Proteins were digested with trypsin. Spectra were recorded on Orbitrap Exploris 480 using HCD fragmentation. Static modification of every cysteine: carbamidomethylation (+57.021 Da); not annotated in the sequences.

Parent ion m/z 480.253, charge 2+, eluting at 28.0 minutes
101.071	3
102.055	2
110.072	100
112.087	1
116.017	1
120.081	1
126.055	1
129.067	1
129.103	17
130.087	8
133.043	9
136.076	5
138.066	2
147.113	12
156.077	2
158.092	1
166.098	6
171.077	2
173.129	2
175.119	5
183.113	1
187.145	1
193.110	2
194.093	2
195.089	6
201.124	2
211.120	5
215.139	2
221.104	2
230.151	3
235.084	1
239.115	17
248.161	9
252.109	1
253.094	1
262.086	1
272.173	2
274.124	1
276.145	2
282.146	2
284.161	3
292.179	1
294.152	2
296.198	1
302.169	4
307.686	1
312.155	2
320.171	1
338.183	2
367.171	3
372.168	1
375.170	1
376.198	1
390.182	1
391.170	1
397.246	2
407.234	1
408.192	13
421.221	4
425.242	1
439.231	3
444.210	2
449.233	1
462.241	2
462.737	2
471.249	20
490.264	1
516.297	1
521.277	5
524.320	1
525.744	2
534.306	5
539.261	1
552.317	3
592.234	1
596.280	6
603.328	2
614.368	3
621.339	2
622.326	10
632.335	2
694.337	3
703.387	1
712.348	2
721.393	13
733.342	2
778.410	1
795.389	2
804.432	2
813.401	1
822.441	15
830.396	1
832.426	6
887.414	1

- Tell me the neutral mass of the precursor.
  Using (m/z − 1.00728) × 2, the mass is 958.491 Da.

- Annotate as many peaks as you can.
  110.07 is immonium H, 471.25 is precursor-H2O++, 239.12 is b2, 129.10 is y1-H2O, 822.44 is y7, 721.39 is y6, 408.19 is y3, 147.11 is y1, 622.33 is y5, 248.16 is y2, 133.04 is immonium C(cam), 130.09 is y1-NH3, 534.31 is b5-H2O, 521.28 is y4, 211.12 is a2, 421.22 is b4-H2O, 439.23 is b4, 552.32 is b5, 694.34 is b6-H2O, 230.15 is y2-H2O, 201.12 is TV internal, 712.35 is b6, 173.13 is TV-CO internal, 221.10 is b2-H2O, 215.14 is TL internal, 795.39 is b7-H2O, 804.43 is y7-H2O, 338.18 is b3, 187.15 is TL-CO internal, 183.11 is TV-H2O internal, 320.17 is b3-H2O, 262.09 is CT internal, 375.17 is TLC internal, 391.17 is y3-NH3, 524.32 is a5, 390.18 is y3-H2O, 703.39 is y6-H2O, 274.12 is LC internal, 813.40 is b7

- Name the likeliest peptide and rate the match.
  HTVTLCTK (99%)
Likely also present: QSSSYGPHGYGSGR, charge 3, m/z 480.55; its peaks: 175.12 is y1, 376.20 is y4, 539.26 is y5, 596.28 is y6, 733.34 is y7, 830.40 is y8, 887.41 is y9